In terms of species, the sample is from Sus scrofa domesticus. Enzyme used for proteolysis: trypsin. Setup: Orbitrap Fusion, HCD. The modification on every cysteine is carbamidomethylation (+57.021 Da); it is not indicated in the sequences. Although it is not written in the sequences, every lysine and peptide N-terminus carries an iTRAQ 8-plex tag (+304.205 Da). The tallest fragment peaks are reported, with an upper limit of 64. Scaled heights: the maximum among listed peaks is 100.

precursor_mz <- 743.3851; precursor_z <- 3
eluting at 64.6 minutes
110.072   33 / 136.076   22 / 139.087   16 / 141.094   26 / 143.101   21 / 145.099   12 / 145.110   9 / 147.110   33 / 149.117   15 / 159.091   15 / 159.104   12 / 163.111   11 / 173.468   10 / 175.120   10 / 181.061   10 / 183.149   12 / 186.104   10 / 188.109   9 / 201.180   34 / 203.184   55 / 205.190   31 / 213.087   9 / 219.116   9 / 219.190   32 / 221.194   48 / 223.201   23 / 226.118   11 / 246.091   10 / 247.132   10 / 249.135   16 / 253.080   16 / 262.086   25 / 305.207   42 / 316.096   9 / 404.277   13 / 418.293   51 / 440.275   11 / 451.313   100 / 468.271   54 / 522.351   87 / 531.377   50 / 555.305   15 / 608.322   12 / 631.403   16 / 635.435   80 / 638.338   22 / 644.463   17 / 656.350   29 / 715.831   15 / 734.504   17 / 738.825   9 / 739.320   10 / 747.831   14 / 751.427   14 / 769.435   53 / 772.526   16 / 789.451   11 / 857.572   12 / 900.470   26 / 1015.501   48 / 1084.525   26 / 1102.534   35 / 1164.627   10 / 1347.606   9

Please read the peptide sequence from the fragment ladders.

Precursor m/z 743.3851 at 3+ works out to 2227.133 Da neutral mass.

The y-ion series, read from the C-terminus, with a start of 19.018 (water plus a proton):
y1 451.313: +432.295 = K(+304.21)
y2 522.351: +71.038 = A
y3 635.435: +113.084 = L/I
y4 734.504: +99.069 = V
Intact peptide (MH+) less the final y ion: 1493.64 = residues not identified by this step

b ladder from the N-terminus, baseline proton = 1.007:
b1 468.271: +467.264 = Y with the terminal +304.21
b2 555.305: +87.034 = S
b3 656.350: +101.045 = T
b4 769.435: +113.085 = L/I
b5 900.470: +131.035 = M
b6 1015.501: +115.031 = D
b7 1102.534: +87.033 = S
b9 1347.606: +245.072 = perhaps M + N (order unknown)

The complement of y 734.504 lies 147.04 from b 1347.606: M(+15.99)

The steps fix YSTLMDS[245.072]M[Oxidation]VLAK, where a mass stands for residues that they leave open. Mass does not tell L from I, so L stands for either.

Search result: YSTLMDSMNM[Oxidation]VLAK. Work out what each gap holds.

The gap of 245.072 is MN, calculated 245.083.
The whole peptide comes to 2227.151 Da, against 2227.133 measured.

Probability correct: 95%
Not ruled out: YSTLMDSM[Oxidation]NMVLAK (prob. 5%)
What each peak is, assuming the first: Imm-Y at 136.076; internal MN at 246.091; a1 at 440.275; y1 at 451.313; b1 at 468.271; y2 at 522.351; b2 at 555.305; y3 at 635.435; b3-H2O at 638.338; b3 at 656.350; y4 at 734.504; b4-H2O at 751.427; b4 at 769.435; b5 at 900.470; b6 at 1015.501; b7-H2O at 1084.525; b7 at 1102.534; b9 at 1347.606